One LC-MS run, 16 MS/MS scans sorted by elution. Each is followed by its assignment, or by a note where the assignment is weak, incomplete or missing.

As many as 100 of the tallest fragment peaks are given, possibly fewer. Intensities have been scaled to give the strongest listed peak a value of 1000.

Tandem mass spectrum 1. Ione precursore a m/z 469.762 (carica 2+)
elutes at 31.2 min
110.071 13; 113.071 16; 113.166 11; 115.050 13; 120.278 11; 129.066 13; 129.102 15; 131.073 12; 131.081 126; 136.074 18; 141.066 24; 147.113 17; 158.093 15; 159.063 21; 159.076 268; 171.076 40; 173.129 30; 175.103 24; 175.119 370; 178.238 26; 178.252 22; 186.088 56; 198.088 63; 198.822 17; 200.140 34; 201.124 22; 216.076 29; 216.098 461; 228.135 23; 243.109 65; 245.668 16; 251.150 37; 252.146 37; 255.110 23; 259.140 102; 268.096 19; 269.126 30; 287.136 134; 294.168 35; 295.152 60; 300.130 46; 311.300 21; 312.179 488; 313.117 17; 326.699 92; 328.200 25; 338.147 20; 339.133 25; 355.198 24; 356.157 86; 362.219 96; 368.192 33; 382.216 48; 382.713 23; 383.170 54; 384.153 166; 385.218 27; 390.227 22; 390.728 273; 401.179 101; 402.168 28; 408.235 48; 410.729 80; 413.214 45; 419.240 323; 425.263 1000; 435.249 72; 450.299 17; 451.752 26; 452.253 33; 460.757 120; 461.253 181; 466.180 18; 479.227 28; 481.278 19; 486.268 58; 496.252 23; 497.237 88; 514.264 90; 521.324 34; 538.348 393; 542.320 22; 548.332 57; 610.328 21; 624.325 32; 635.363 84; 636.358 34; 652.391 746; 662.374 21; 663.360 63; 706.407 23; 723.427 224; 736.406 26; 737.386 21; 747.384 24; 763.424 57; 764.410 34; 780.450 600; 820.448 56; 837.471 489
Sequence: no peptide assigned

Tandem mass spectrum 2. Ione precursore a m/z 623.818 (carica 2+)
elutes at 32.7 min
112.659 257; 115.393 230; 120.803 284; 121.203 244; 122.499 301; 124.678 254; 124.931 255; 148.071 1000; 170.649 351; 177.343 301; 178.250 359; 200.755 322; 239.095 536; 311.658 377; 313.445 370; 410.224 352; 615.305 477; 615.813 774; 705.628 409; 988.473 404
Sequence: no reliable match

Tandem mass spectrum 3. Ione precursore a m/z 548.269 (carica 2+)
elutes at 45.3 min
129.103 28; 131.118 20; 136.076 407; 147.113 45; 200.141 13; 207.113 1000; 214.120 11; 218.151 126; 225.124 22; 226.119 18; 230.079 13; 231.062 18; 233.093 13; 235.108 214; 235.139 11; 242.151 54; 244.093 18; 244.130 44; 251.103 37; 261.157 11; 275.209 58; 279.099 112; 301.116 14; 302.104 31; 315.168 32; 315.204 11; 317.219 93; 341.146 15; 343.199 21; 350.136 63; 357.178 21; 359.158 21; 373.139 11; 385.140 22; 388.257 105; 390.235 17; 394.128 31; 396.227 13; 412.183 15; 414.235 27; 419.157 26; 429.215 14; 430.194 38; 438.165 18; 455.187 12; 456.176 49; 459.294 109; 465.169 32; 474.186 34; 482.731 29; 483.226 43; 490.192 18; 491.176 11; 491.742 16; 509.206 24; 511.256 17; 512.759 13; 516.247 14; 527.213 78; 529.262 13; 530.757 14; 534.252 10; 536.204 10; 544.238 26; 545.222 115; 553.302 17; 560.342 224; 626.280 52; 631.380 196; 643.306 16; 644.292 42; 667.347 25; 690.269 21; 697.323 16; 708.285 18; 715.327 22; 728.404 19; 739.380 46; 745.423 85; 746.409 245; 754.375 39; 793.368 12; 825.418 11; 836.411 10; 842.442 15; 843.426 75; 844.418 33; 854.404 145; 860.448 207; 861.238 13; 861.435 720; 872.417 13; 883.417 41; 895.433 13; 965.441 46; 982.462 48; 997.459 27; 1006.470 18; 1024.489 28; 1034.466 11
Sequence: not identified

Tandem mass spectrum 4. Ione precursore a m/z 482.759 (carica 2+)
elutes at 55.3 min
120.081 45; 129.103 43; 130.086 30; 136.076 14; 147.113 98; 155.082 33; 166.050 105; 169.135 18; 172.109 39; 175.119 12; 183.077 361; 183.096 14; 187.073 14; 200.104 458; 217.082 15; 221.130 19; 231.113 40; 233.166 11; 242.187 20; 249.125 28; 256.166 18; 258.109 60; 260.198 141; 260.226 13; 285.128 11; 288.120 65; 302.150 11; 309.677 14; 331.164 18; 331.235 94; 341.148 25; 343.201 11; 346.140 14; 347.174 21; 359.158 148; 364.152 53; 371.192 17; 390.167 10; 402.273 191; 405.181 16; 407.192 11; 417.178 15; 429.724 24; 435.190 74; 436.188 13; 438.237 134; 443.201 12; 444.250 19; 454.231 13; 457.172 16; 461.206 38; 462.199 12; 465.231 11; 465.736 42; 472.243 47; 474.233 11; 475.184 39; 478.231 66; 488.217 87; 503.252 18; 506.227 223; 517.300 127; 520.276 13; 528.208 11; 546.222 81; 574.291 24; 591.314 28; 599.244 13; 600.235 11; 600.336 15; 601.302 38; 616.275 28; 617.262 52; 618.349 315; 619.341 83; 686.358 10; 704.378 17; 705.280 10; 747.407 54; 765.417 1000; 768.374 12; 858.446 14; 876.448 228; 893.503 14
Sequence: not identified

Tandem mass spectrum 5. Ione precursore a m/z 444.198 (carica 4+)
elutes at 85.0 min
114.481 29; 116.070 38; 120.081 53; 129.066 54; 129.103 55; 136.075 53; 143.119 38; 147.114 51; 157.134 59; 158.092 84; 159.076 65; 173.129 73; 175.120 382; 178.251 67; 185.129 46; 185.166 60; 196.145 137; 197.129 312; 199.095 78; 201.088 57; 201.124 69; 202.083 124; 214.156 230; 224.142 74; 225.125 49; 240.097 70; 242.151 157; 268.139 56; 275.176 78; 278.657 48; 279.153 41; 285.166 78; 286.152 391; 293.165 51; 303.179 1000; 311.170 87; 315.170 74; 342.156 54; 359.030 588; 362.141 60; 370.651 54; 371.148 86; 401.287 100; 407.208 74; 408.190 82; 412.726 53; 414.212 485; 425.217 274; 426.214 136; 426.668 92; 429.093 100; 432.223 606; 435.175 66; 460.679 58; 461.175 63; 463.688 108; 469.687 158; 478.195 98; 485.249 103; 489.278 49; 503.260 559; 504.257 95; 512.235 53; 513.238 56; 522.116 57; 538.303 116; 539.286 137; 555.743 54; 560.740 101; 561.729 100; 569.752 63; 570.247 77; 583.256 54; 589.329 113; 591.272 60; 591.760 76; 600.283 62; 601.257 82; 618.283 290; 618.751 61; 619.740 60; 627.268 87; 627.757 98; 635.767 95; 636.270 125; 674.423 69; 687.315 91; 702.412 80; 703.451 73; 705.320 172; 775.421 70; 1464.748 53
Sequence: unidentified

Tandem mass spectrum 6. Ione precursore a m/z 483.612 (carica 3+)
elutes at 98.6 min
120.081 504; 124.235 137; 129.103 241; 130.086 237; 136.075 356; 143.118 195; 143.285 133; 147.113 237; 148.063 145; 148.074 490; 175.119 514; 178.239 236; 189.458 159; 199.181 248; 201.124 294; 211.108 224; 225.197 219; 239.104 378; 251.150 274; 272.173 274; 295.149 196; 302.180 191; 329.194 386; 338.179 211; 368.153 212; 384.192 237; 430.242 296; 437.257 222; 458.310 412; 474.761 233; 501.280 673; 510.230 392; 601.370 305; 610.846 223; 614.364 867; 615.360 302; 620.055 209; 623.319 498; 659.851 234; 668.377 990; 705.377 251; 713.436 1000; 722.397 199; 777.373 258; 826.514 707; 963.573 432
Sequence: unidentified

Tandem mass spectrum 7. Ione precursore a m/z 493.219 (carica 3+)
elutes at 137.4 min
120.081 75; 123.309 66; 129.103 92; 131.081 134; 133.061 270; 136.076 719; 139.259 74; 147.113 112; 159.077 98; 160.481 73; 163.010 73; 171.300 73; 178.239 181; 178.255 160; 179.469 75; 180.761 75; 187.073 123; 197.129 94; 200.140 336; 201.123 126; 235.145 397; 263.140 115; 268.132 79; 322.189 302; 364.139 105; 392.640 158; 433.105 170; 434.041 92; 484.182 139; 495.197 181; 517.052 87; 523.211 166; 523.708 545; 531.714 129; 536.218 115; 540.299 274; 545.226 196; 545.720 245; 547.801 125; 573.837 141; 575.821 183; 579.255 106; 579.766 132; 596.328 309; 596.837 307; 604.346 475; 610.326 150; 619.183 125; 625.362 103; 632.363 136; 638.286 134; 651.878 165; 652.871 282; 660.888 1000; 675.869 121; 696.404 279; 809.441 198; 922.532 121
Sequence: no confident match

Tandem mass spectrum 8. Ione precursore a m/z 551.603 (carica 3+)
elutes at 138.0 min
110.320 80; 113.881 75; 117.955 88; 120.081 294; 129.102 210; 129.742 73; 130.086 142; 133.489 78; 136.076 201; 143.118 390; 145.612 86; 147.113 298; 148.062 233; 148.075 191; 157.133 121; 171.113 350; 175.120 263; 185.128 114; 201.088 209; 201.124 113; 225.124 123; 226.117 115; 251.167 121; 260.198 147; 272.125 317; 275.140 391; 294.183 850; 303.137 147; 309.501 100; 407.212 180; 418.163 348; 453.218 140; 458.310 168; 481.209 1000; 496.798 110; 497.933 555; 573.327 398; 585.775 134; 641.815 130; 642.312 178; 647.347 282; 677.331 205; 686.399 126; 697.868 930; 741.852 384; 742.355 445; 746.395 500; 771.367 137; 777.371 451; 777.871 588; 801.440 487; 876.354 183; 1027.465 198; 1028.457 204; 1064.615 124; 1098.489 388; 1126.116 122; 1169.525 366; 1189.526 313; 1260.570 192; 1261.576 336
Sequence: none found

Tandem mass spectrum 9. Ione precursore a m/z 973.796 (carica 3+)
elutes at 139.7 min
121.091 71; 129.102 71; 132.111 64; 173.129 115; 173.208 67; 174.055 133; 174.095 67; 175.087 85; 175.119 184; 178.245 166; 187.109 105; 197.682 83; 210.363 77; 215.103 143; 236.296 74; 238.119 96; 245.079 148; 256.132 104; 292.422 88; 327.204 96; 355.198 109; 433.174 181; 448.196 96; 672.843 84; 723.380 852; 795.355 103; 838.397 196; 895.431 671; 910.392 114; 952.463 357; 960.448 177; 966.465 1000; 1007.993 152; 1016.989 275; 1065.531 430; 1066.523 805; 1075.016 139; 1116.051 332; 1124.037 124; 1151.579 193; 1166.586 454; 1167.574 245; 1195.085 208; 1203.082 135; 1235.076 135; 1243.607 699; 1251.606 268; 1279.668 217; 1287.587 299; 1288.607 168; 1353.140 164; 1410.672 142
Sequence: unidentified

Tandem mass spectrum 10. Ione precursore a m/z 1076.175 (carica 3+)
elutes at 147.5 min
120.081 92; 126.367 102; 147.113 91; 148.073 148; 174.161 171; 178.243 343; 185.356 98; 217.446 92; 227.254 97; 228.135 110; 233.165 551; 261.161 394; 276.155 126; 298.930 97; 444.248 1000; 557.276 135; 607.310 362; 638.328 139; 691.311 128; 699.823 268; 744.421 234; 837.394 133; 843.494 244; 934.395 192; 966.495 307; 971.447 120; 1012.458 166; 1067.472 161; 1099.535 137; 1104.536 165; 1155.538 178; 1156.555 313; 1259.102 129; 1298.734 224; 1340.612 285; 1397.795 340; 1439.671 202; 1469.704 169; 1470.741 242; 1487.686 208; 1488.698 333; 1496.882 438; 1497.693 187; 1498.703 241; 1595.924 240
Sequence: unknown

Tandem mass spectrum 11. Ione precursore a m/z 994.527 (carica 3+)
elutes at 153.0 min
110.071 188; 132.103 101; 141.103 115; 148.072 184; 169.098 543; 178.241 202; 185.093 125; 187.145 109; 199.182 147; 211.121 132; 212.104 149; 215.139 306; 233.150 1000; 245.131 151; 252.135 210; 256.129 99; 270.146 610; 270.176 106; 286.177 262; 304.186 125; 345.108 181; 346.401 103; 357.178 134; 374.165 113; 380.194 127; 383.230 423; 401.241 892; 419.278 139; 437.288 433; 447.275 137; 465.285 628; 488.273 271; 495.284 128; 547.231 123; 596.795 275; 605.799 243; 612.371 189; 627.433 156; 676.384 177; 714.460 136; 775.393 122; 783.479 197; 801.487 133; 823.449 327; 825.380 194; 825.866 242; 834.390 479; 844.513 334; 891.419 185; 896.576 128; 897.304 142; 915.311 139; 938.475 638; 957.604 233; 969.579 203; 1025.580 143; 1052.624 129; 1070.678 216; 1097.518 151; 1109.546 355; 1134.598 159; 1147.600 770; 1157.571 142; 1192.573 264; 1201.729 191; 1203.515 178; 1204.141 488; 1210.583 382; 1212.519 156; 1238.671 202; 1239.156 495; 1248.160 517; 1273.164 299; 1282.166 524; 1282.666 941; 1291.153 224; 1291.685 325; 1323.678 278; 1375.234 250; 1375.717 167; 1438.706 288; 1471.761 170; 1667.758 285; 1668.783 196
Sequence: not identified

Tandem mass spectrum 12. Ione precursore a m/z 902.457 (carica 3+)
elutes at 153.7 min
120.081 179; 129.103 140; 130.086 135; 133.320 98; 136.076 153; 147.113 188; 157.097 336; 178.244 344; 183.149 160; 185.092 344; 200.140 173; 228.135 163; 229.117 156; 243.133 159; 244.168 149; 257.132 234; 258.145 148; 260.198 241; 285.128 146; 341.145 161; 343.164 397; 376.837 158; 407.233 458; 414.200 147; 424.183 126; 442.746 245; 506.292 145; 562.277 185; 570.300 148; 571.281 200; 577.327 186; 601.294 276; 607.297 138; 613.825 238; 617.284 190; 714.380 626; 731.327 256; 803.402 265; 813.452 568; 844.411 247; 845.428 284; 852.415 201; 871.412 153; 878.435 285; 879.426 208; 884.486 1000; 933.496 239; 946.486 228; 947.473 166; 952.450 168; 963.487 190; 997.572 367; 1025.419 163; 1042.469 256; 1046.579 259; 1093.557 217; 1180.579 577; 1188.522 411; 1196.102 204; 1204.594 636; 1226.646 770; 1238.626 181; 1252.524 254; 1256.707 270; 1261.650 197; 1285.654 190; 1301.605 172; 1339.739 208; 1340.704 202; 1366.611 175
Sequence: no peptide assigned

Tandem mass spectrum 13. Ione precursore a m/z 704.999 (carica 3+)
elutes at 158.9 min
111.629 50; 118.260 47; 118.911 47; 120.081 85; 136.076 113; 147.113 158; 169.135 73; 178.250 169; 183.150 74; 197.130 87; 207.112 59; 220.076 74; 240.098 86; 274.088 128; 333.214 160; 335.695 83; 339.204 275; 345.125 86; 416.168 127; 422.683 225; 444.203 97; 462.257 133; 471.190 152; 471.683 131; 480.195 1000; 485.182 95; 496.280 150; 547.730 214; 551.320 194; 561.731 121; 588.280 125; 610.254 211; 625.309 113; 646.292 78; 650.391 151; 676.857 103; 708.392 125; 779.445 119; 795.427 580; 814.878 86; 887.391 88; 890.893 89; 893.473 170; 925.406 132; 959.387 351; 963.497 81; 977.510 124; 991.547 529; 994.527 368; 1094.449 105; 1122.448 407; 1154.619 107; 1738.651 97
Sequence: no confident match

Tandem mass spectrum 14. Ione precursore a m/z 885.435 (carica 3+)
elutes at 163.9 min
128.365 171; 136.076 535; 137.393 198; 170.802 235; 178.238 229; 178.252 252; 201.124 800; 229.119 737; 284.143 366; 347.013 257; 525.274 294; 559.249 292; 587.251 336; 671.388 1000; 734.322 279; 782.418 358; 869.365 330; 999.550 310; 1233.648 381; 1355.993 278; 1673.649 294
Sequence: unassigned

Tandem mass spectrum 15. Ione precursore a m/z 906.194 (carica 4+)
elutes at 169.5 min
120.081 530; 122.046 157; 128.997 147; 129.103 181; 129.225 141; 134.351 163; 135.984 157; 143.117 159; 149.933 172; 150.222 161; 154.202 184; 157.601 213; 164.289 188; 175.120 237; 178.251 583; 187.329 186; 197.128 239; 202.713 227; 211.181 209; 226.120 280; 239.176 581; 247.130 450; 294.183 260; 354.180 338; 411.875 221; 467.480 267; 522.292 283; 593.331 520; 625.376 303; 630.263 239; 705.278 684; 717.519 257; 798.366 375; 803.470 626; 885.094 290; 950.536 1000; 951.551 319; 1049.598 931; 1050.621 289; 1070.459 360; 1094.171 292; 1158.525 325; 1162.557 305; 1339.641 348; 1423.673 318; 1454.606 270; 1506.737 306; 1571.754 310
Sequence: unidentified

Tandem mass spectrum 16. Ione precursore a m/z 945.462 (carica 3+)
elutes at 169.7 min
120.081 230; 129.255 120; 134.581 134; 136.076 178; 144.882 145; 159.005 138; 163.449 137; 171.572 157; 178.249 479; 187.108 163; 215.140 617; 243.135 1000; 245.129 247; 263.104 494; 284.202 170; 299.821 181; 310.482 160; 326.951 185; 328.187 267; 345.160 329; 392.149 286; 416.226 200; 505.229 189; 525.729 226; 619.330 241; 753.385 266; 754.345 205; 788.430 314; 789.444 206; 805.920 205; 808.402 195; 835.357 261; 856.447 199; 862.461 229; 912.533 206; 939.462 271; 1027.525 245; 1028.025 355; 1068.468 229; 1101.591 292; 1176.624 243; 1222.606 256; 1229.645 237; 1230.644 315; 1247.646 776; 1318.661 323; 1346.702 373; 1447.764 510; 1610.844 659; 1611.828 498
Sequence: LEFDEFC[Carbamidomethyl]ALVYTVANTVDKETLEK
ID confidence: 90%
Molecular formula: C127H196N28O43S; Matched intensity: 53%; Residues the ladder does not order: L1-E2, F3-D4, E5-F6, C7-V10, N15-V17, D18-K19, E20-K24
Peak identities:
ion	m/z
b2	243.135
y11	1247.646
y14	1610.844
a2	215.140
y13	1447.764
FD internal	263.104
y12	1346.702
y18++ isotope	1028.025
C[Carbamidomethyl]AL internal	345.160
y11-H2O isotope	1230.644
prec-H2O+++	939.462
y18++	1027.525
y10	1176.624
y5	619.330
y11-H2O	1229.645
Imm-F	120.081
y7	862.461
y14++	805.920
b4	505.229
Imm-Y	136.076

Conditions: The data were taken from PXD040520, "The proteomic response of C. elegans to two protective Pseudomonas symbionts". Sampled organism(s): Caenorhabditis elegans. About 1,500 worms per replicate were lysed with SDS/guanidinium buffer, sonicated with glass beads, reduced, alkylated and digested by SP3. Label-free DDA HCD nanoLC-MS/MS used a 2 h gradient on a 50 cm C18 column with an Orbitrap Fusion Lumos. Experimental condition: material: whole body; genotype: wild type; treatment: Escherichia coli OP50 (control); time: 12 h post L4 (young adult); medium: peptone-free medium plates. Peptides were produced with trypsin as the protease. Fragmentation: HCD; instrument: Orbitrap Fusion Lumos.